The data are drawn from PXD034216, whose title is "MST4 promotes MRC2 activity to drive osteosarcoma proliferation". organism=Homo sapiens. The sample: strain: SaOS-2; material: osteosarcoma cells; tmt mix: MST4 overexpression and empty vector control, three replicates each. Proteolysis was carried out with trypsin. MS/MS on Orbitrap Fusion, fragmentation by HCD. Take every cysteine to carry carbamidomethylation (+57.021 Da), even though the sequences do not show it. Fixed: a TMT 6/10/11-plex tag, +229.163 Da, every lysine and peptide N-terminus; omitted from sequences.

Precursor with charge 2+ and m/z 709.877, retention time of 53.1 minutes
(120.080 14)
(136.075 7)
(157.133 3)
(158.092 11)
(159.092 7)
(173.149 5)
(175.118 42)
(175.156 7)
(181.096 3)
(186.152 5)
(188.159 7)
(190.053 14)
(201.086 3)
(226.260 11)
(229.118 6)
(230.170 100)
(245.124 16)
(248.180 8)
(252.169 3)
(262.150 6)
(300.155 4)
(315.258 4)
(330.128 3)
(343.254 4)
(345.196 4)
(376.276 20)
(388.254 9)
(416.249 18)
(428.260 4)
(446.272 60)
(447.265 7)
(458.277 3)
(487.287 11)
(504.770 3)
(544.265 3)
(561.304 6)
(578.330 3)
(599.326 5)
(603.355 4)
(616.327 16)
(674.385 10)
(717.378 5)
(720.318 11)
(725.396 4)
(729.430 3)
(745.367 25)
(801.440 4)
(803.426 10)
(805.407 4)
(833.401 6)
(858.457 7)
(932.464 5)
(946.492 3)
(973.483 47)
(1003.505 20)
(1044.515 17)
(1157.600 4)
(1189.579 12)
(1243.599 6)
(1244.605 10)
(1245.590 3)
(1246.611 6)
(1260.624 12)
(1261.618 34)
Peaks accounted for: 175.118: y1 +R, 262.150: y2 +S, 446.272: y4 +AL, 561.304: y5 +D, 674.385: y6 +L, 803.426: y7 +E, 932.464: y8 +E, 1003.505: y9 +A, 416.249: b1 +W, 487.287: b2 +A, 616.327: b3 +E, 745.367: b4 +E, 858.457: b5 +L, 973.483: b6 +D, 1044.515: b7 +A, 1157.600: b8 +L, 158.092: y1-17, 245.124: y2-17, 428.260: y4-18, 544.265: y5-17, 388.254: a1, 717.378: a4, 201.086: internal AE, 229.118: internal LD, 300.155: internal LDA, 330.128: internal AEE, 159.092: immonium W, 230.170: whole tag
Ranking:
* WAEELDALSR (99%)
Mods: only the fixed ones
Intensity explained: 64%
Bond coverage: 9 of 9
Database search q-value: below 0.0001
Residues whose order the peaks leave open: none